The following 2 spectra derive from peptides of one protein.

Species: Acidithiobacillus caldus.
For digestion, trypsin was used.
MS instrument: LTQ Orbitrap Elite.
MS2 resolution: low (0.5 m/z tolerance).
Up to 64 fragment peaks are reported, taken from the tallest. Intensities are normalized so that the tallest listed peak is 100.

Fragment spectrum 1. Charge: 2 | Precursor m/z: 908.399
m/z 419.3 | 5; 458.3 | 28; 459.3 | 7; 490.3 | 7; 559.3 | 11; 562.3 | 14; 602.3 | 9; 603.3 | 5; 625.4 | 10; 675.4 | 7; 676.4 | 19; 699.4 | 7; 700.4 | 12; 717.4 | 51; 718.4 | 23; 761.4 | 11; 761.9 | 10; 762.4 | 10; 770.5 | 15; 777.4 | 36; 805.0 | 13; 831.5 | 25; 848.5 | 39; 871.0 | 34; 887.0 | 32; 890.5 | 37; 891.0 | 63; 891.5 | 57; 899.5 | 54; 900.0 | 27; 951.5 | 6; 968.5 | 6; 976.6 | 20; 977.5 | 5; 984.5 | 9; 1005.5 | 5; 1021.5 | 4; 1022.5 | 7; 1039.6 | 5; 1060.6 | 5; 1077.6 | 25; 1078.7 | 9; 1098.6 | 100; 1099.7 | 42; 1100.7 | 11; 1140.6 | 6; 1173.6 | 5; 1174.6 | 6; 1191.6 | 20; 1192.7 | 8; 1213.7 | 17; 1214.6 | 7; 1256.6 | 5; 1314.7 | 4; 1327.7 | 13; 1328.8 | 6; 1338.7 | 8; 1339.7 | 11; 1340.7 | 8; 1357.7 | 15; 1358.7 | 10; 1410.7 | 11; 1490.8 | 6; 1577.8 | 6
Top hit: FESNFNTQATNRNTDG, probability 0.99
Marked peaks:
m/z 419.3 | 5 [none]; 458.3 | 28 [none]; 459.3 | 7 [none]; 490.3 | 7 [none]; 559.3 | 11 [none]; 562.3 | 14 [y5]; 602.3 | 9 [none]; 603.3 | 5 [none]; 625.4 | 10 [b5]; 675.4 | 7 [none]; 676.4 | 19 [y6]; 699.4 | 7 [none]; 700.4 | 12 [none]; 717.4 | 51 [none]; 718.4 | 23 [none]; 761.4 | 11 [y14-H2O^2]; 761.9 | 10 [none]; 762.4 | 10 [none]; 770.5 | 15 [y14^2]; 777.4 | 36 [y7]; 805.0 | 13 [none]; 831.5 | 25 [y8-NH3]; 848.5 | 39 [y8]; 871.0 | 34 [b15^2]; 887.0 | 32 [none]; 890.5 | 37 [none]; 891.0 | 63 [none]; 891.5 | 57 [none]; 899.5 | 54 [prec-H2O^2]; 900.0 | 27 [none]; 951.5 | 6 [b8-NH3]; 968.5 | 6 [b8]; 976.6 | 20 [y9]; 977.5 | 5 [y9 isotope]; 984.5 | 9 [none]; 1005.5 | 5 [none]; 1021.5 | 4 [b9-H2O]; 1022.5 | 7 [b9-NH3]; 1039.6 | 5 [b9]; 1060.6 | 5 [y10-NH3]; 1077.6 | 25 [y10]; 1078.7 | 9 [y10 isotope]; 1098.6 | 100 [none]; 1099.7 | 42 [none]; 1100.7 | 11 [none]; 1140.6 | 6 [b10]; 1173.6 | 5 [y11-H2O]; 1174.6 | 6 [y11-NH3]; 1191.6 | 20 [y11]; 1192.7 | 8 [y11 isotope]; 1213.7 | 17 [none]; 1214.6 | 7 [none]; 1256.6 | 5 [none]; 1314.7 | 4 [none]; 1327.7 | 13 [none]; 1328.8 | 6 [none]; 1338.7 | 8 [y12]; 1339.7 | 11 [none]; 1340.7 | 8 [none]; 1357.7 | 15 [none]; 1358.7 | 10 [none]; 1410.7 | 11 [b12]; 1490.8 | 6 [none]; 1577.8 | 6 [none]

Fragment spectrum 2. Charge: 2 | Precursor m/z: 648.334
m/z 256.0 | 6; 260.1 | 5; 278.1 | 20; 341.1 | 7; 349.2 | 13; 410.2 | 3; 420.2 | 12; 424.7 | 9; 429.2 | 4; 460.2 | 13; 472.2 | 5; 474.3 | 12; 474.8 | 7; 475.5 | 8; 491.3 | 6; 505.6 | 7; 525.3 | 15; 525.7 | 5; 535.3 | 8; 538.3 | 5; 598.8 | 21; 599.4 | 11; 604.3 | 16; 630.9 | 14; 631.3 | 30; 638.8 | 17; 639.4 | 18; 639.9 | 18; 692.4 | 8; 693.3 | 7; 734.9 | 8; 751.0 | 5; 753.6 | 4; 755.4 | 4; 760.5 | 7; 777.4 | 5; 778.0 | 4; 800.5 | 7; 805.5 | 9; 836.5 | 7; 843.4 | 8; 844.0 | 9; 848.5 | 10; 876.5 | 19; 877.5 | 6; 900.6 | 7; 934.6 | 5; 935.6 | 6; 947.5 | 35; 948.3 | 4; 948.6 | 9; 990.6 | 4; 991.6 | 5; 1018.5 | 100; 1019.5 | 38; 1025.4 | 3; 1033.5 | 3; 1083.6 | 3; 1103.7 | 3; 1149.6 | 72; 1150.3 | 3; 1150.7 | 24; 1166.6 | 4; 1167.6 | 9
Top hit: VFGRCELAAAMK, probability 0.99
Marked peaks:
m/z 256.0 | 6 [none]; 260.1 | 5 [y2-H2O]; 278.1 | 20 [y2]; 341.1 | 7 [none]; 349.2 | 13 [y3]; 410.2 | 3 [none]; 420.2 | 12 [y4]; 424.7 | 9 [none]; 429.2 | 4 [none]; 460.2 | 13 [b4]; 472.2 | 5 [none]; 474.3 | 12 [y5-NH3 or b9^2]; 474.8 | 7 [none]; 475.5 | 8 [none]; 491.3 | 6 [y5]; 505.6 | 7 [none]; 525.3 | 15 [y10^2]; 525.7 | 5 [none]; 535.3 | 8 [a5]; 538.3 | 5 [none]; 598.8 | 21 [y11^2]; 599.4 | 11 [none]; 604.3 | 16 [y6]; 630.9 | 14 [none]; 631.3 | 30 [none]; 638.8 | 17 [none]; 639.4 | 18 [prec-H2O^2]; 639.9 | 18 [none]; 692.4 | 8 [b6]; 693.3 | 7 [none]; 734.9 | 8 [none]; 751.0 | 5 [none]; 753.6 | 4 [none]; 755.4 | 4 [none]; 760.5 | 7 [none]; 777.4 | 5 [a7]; 778.0 | 4 [none]; 800.5 | 7 [none]; 805.5 | 9 [b7]; 836.5 | 7 [y8]; 843.4 | 8 [none]; 844.0 | 9 [none]; 848.5 | 10 [a8]; 876.5 | 19 [b8]; 877.5 | 6 [b8 isotope]; 900.6 | 7 [none]; 934.6 | 5 [none]; 935.6 | 6 [none]; 947.5 | 35 [b9]; 948.3 | 4 [none]; 948.6 | 9 [none]; 990.6 | 4 [none]; 991.6 | 5 [none]; 1018.5 | 100 [b10]; 1019.5 | 38 [b10 isotope]; 1025.4 | 3 [none]; 1033.5 | 3 [none]; 1083.6 | 3 [none]; 1103.7 | 3 [none]; 1149.6 | 72 [b11]; 1150.3 | 3 [none]; 1150.7 | 24 [none]; 1166.6 | 4 [none]; 1167.6 | 9 [none]

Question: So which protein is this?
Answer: Lysozyme C (LYZ, P00698, Gallus gallus).

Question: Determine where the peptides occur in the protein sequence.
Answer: VFGRCELAAAMK (20-31), FESNFNTQATNRNTDG (52-67).

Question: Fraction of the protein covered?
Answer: In residues: 28 of 147, or 19%.